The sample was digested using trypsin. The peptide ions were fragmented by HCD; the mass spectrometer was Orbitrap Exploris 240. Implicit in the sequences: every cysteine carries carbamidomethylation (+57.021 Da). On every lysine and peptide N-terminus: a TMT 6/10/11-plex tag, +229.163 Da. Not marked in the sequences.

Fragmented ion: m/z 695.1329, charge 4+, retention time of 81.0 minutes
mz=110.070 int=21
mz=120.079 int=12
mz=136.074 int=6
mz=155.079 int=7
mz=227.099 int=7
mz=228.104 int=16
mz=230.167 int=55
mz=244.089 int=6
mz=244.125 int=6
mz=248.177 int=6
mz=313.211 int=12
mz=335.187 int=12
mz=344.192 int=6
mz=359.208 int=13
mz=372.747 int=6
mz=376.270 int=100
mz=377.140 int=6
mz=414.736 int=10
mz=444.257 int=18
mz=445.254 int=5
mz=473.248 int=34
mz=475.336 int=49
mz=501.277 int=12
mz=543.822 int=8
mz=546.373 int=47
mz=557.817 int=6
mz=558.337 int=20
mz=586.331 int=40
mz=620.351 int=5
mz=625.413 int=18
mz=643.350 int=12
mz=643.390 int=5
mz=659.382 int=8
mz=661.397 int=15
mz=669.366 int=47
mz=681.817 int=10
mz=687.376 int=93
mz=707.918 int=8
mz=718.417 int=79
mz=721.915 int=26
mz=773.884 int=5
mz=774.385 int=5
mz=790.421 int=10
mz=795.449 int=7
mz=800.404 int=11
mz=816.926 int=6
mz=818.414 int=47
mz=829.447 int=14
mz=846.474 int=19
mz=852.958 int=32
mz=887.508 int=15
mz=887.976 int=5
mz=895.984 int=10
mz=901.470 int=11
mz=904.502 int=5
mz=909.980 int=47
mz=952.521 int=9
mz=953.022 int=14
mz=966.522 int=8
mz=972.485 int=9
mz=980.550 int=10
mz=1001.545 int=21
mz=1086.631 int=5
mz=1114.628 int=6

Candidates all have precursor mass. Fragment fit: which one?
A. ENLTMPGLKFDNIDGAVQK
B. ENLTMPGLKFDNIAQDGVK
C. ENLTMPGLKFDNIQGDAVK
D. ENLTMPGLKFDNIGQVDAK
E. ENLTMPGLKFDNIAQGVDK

It's C: ENLTMPGLKFDNIQGDAVK.

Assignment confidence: 99%
Labelled peaks: 376.270: y1, 475.336: y2, 546.373: y3, 661.397: y4, 718.417: y5, 846.474: y6, 980.550: y14^2, 359.208: b1, 473.248: b2, 586.331: b3, 687.376: b4, 818.414: b5, 972.485: b7, 721.915: b9^2, 795.449: b10^2, 852.958: b11^2, 909.980: b12^2, 966.522: b13^2, 643.390: y4-H2O, 829.447: y6-NH3, 414.736: y6-H2O^2, 669.366: b4-H2O, 800.404: b5-H2O, 901.470: b12-NH3^2, 445.254: a2, 558.337: a3, 659.382: a4, 790.421: a5, 155.079: internal PG, 244.089: internal GDA, 377.140: internal FDN, 620.351: internal KFD, 625.413: internal PGLK, 887.508: internal PGLKFD, 120.079: immonium F, 230.167: cleaved tag